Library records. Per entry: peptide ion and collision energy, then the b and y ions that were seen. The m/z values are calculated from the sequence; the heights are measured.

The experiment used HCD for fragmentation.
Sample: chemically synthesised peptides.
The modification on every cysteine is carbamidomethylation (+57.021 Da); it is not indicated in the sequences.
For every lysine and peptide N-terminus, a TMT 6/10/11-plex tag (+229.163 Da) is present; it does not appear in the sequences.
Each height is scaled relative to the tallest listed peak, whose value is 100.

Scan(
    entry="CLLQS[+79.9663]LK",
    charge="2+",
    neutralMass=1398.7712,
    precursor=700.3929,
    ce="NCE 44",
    MZ=[376.276,390.201,489.360,503.285,616.369,744.428],
    height=[83,100,27,60,42,19],
    label=["y1","b1","y2","b2","b3","b4"]
)

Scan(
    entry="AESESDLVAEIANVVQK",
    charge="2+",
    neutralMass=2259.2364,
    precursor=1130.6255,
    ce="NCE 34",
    MZ=[301.207,376.276,430.250,504.334,517.282,603.403,646.325,702.471,733.357,816.514,848.383,887.551,961.468,1000.635,1060.536,1131.573,1200.715,1260.616,1299.783,1373.700,1412.867,1444.737,1558.780,1614.926,1657.848,1756.917],
    height=[18,50,27,64,8,57,29,21,10,38,100,48,67,34,74,37,54,53,20,24,25,13,8,7,9,6],
    label=["b1","y1","b2","y2","b3","y3","b4","y4","b5","y5","b6","y6","b7","y7","b8","b9","y9","b10","y10","b11","y11","b12","b13","y13","b14","b15"]
)

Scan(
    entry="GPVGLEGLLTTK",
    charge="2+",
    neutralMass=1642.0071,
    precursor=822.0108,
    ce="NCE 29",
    MZ=[287.192,376.276,477.323,483.313,540.334,578.371,653.418,678.919,691.455,782.461,804.539,839.482,861.561,952.567,990.603,1065.651,1103.687,1160.709,1166.698,1267.746,1356.830],
    height=[42,49,32,39,24,58,41,20,50,87,10,23,100,48,47,48,21,48,30,27,30],
    label=["b1","y1","y2","b3","b4","y3","b5","y11^2","y4","b6","y5","b7","y6","b8","y7","b9","y8","y9","b10","b11","y11"]
)

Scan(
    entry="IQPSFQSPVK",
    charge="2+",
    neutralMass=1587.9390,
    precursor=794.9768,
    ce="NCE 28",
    MZ=[343.254,376.276,471.313,475.344,559.824,568.366,572.397,623.853,655.398,659.429,787.488,802.466,930.525,934.556,1017.557,1021.588,1118.641,1213.678,1246.699],
    height=[60,35,100,1,4,1,35,3,5,19,13,7,10,4,10,2,39,5,10],
    label=["b1","y1","b2","y2","y8^2","b3","y3","y9^2","b4","y4","y5","b5","b6","y6","b7","y7","y8","b9","y9"]
)

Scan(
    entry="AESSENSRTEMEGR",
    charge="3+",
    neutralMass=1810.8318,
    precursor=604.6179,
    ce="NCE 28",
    MZ=[175.119,232.140,361.183,430.250,492.223,517.282,540.249,545.770,596.294,621.266,660.815,691.802,722.314,733.357,790.857,819.367],
    height=[12,100,4,10,15,5,26,9,7,9,18,10,12,24,62,15],
    label=["y1","y2","y3","b2","y4","b3","y9^2","b8^2","b9^2","y5","b10^2","y12^2","y6","b5","b12^2","b13^2"]
)

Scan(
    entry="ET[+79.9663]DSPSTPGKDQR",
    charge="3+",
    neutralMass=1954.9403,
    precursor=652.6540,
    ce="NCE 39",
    MZ=[175.119,303.178,359.213,465.272,540.227,607.838,651.354,655.254,708.868,742.286,827.392,1214.669],
    height=[18,100,10,13,2,11,32,7,5,6,5,2],
    label=["y1","y2","b1","y6^2","b2","y9^2","y10^2","b3","y11^2","b4","b11^2","y9"]
)

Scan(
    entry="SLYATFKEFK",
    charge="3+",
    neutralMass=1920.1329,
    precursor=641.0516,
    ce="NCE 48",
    MZ=[317.202,376.276,430.286,523.344,578.860,593.350,629.384,652.387,664.387,664.903,699.905,746.434,765.434,912.503,1009.645,1156.713,1328.798],
    height=[100,36,53,27,3,35,2,17,23,2,2,2,14,4,2,1,1],
    label=["b1","y1","b2","y2","y5^2","b3","y6^2","y3","b4","y7^2","b8^2","y8^2","b5","b6","y4","y5","y7"]
)

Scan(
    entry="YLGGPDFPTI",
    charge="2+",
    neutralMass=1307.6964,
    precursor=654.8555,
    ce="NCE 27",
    MZ=[132.102,233.150,330.202,393.234,477.271,506.318,563.339,620.361,689.350,832.440,979.509,1177.609],
    height=[1,7,75,2,4,4,4,10,1,56,100,2],
    label=["y1","y2","y3","b1","y4","b2","b3","b4","y6","b6","b7","b9"]
)

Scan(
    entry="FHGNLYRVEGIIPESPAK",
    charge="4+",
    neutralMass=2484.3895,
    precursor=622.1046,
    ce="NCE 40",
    MZ=[257.652,272.686,316.202,343.185,376.276,377.239,399.727,429.250,447.313,468.252,481.258,514.298,544.366,559.309,563.324,601.019,608.843,631.398,673.364,685.362,701.875,758.417,760.440,798.446,814.959,844.483,857.493,928.007,961.509,971.523,1055.568,1402.743,1515.827],
    height=[2,48,6,8,93,16,6,3,77,5,2,8,84,12,1,3,4,46,29,5,100,71,14,6,22,2,17,4,5,3,3,6,4],
    label=["b2^2","y3^2","y4^2","b4^2","y1","b1","b5^2","y6^2","y2","b10^3","b6^2","b2","y3","b7^2","y13^3","y14^3","b8^2","y4","b9^2","b4","b10^2","b11^2","y5","b5","b12^2","y13^2","y6","b14^2","b6","b15^2","b17^2","b10","b11"]
)

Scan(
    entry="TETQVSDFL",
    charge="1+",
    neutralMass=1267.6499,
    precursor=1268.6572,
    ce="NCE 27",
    MZ=[331.218,460.260,561.308,689.367,788.435,875.467,938.447,990.494,1137.562],
    height=[7,19,16,50,68,21,2,100,44],
    label=["b1","b2","b3","b4","b5","b6","y8","b7","b8"]
)

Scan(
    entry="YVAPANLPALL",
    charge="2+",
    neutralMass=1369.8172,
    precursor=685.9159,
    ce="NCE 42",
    MZ=[132.102,245.186,316.223,393.234,413.276,492.302,563.339,660.392,731.429,845.472,958.556],
    height=[1,14,1,31,9,46,100,3,28,66,13],
    label=["y1","y2","y3","b1","y4","b2","b3","b4","b5","b6","b7"]
)

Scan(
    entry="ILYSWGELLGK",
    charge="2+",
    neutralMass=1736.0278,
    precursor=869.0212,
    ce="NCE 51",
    MZ=[343.254,376.276,433.297,456.338,546.381,619.402,659.465,706.434,845.529,949.534,1078.577],
    height=[100,11,19,51,8,18,3,8,1,2,1],
    label=["b1","y1","y2","b2","y3","b3","y4","b4","y6","b6","b7"]
)

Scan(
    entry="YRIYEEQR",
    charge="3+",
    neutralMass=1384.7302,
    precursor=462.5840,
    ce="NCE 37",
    MZ=[175.119,275.171,303.178,331.713,362.667,393.234,413.245,432.220,477.766,497.259,542.287,549.335,561.263,606.317,724.326,837.410,954.525,1083.567],
    height=[67,47,100,7,2,21,27,42,50,5,61,3,62,27,66,28,4,4],
    label=["y1","b2^2","y2","b3^2","y5^2","b1","b4^2","y3","b5^2","y7^2","b6^2","b2","y4","b7^2","y5","y6","b5","b6"]
)